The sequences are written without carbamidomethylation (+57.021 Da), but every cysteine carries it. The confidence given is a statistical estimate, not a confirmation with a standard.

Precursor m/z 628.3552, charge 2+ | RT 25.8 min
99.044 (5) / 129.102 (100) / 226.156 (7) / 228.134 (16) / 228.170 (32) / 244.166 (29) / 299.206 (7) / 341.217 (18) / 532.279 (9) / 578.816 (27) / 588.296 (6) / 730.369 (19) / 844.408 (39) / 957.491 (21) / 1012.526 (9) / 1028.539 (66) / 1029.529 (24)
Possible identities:
  VKAINAAGASEPK - 99%
Elemental formula: C54H94N16O18; Theoretical neutral mass: 1254.6932 Da; Bonds covered: 7 of 12; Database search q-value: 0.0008; From protein: Myosin-binding protein C, slow-type (Mybpc1, A0A571BEN1); Organism: Mus musculus; Order not shown by the fragments: G8-E11, P12-K13
Fragment ions: 129.102 y1-18, 226.156 y2-18, 228.134 internal IN, 228.170 b2, 244.166 y2, 299.206 b3, 578.816 y12^2+, 588.296 y6, 730.369 y8, 844.408 y9, 957.491 y10, 1012.526 b11, 1028.539 y11

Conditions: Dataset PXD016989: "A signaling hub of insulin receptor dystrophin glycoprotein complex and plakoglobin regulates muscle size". The sample originates from Mus musculus. Recorded for this sample: extract: anion exchange (Resource Q) protein complex fraction, SDS-PAGE lane in-gel digest. Protease for the digest: trypsin. The peptide ions were fragmented by HCD; the mass spectrometer was Q Exactive.